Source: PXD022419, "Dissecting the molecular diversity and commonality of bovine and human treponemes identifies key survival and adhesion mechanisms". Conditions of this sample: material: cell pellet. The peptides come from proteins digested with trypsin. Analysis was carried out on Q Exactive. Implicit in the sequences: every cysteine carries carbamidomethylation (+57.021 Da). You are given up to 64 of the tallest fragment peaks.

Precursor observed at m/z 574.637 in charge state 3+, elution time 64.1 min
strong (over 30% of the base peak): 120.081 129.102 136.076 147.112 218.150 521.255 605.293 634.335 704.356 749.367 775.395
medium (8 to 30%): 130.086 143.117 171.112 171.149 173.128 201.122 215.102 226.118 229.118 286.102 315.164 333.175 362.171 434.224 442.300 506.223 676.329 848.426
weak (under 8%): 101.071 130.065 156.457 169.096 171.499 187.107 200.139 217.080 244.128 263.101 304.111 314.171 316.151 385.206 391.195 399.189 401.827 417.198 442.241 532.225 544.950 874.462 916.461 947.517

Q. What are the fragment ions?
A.
F immonium	120.081
y1-H2O	129.102
y1-NH3	130.086
internal VA-CO	143.117
y1	147.112
internal VA	171.112
internal DV-CO	187.107
y2-H2O	200.139
y2-NH3	201.122
internal DV	215.102
internal TD	217.080
y2	218.150
b2-H2O	226.118
internal DL	229.118
b2	244.128
internal FD	263.101
internal STD-H2O	286.102
internal STD	304.111
internal DVV	314.171
y3-H2O	315.164
y3-NH3	316.151
y3	333.175
internal FDV	362.171
internal DVVA	385.206
b3	391.195
y4-NH3	417.198
y4	434.224
b4	506.223
y5	521.255
b5	605.293
y6	634.335
b6	704.356
y7	749.367
b7	775.395
y8	848.426
b8	874.462

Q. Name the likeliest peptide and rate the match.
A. DKFDVVAVVDLSTDAK (prob. 0.99)